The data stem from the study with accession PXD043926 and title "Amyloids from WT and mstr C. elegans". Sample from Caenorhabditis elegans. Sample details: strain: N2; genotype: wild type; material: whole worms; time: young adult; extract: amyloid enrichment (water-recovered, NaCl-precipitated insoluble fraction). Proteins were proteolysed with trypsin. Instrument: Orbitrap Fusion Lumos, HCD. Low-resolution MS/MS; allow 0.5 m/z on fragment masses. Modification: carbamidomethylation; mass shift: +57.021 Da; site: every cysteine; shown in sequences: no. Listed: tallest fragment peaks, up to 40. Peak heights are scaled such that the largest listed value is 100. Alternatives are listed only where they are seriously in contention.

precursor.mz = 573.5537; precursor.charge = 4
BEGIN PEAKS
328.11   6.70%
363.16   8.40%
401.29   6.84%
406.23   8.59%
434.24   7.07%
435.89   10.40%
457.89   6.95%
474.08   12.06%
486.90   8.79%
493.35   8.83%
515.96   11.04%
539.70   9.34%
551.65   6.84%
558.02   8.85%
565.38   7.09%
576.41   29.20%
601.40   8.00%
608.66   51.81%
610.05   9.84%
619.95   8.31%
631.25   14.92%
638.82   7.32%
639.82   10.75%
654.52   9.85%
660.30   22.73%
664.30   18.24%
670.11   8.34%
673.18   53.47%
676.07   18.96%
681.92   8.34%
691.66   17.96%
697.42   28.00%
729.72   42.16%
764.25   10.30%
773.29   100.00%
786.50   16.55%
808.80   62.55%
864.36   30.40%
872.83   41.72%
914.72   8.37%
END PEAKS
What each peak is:
mz,ion
601.40,y5
786.50,y7 +GK
914.72,y8 +K
457.89,y8++
493.35,y9++ +A
558.02,y10++ +E
608.66,y11++ +T
406.23,y11+++
673.18,y12++ +E
486.90,y13+++ +L
773.29,y14++ +S
515.96,y14+++
808.80,y15++ +A
539.70,y15+++
872.83,y16++ +Q
660.30,y18+++ +SM(+15.99)
631.25,y17+++ or b18+++
729.72,y13++ or y6
Peptide matches:
* ALESM(+15.99)QASLETEAKGKAELLR (prob. 99%)
Theoretical neutral mass: 2290.1839 Da; Precursor error: +0.8 ppm; Explained intensity: 63%; Backbone bonds with an ion: 12 of 20; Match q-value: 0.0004; Protein match: Myosin-4 (unc-54, P02566); Species: Caenorhabditis elegans; Precursor neutral mass: 2290.186 Da